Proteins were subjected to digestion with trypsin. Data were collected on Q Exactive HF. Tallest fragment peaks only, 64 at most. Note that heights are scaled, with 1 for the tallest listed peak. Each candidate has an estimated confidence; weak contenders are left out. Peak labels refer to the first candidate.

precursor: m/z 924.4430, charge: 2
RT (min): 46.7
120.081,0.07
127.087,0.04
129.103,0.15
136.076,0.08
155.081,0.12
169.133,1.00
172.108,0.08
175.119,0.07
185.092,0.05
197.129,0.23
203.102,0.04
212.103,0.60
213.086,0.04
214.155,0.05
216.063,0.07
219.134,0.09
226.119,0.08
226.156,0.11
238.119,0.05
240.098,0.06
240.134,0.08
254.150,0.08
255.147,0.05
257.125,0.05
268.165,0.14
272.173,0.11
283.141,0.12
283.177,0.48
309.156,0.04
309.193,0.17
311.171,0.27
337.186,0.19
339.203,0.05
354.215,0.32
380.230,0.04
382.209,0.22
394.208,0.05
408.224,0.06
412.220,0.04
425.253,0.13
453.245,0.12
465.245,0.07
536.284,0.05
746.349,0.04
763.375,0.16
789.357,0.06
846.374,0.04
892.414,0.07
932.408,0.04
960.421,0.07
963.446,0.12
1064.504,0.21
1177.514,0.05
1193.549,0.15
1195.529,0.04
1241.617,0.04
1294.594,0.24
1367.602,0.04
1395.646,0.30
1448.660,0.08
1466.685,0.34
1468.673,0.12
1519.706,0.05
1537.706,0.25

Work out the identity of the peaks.
b3 at 212.103; a4 at 283.177; y13 at 1466.685; a5 at 354.215; y12 at 1395.646; b4 at 311.171; y14 at 1537.706; y11 at 1294.594; b5 at 382.209; y9 at 1064.504; y6 at 763.375; y10 at 1193.549; internal PVA at 268.165; a6 at 425.253; y8 at 963.446; b6 at 453.245; y2 at 219.134; internal GPV at 254.150; y13-H2O at 1448.660; y7 at 892.414; internal PVAA at 339.203; b7-H2O at 536.284; y14-H2O at 1519.706; b13 at 1241.617; y6-NH3 at 746.349

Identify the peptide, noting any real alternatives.
1) GGPVAATTETAERQMETV | 0.99

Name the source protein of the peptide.
MFS glucose transporter (IFM60648_10120, A0ABQ1B4E9, Aspergillus lentulus), residues 516 to 533 (shared; other genes: 1).